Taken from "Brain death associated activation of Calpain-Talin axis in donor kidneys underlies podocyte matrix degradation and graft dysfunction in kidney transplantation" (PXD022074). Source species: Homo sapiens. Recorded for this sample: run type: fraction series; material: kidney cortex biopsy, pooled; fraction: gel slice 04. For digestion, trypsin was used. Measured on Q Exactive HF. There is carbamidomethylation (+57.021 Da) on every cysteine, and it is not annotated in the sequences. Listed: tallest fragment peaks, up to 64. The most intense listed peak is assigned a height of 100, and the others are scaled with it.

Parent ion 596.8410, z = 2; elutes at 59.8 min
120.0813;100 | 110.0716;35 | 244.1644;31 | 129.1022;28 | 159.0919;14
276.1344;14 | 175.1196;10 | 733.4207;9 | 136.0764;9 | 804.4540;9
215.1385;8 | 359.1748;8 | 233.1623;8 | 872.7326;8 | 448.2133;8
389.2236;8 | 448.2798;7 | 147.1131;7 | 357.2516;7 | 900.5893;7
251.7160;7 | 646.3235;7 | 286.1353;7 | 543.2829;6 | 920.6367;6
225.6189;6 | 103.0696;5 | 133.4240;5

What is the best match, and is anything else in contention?
  AGFLAFTQLPK	0.99

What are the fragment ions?
Imm-F (120.0813), y1-H2O (129.1022), y1 (147.1131), y2 (244.1644), b3 (276.1344), y3 (357.2516), b4 (389.2236), y6 (733.4207), y7 (804.4540)

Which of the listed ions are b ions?
b3 and b4.

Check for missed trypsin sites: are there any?
None.

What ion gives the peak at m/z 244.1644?
Peak at m/z 244.1644, assigned y2: the last 2 residues (PK), charge 1+.